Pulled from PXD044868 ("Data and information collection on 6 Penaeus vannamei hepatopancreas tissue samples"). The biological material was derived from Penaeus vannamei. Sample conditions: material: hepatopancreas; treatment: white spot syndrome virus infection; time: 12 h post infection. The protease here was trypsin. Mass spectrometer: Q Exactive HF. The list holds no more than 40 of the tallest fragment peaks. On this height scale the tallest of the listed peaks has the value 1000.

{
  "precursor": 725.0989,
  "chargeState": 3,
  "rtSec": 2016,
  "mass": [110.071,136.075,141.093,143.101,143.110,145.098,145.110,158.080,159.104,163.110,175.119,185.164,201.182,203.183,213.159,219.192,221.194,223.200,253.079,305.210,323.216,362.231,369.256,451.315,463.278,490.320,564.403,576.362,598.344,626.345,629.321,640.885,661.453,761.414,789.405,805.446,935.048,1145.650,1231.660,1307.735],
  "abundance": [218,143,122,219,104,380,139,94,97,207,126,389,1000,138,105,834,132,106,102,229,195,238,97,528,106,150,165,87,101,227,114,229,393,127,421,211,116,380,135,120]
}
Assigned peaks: [(451.315, "y1"), (305.210, "intact tag"), (640.885, "b6++"), (805.446, "b9++"), (564.403, "y2"), (490.320, "b3++"), (369.256, "b1++"), (576.362, "b5++")]
Best match: [iTRAQ8plex]-K[iTRAQ8plex]LETAEVDDIK[iTRAQ8plex] 99%
Precursor error: -1.0 ppm | Bonds covered: 6 of 10 | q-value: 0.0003 | Protein: NUCB1-like N-terminal domain-containing protein (C7M84_011157, A0A423T225)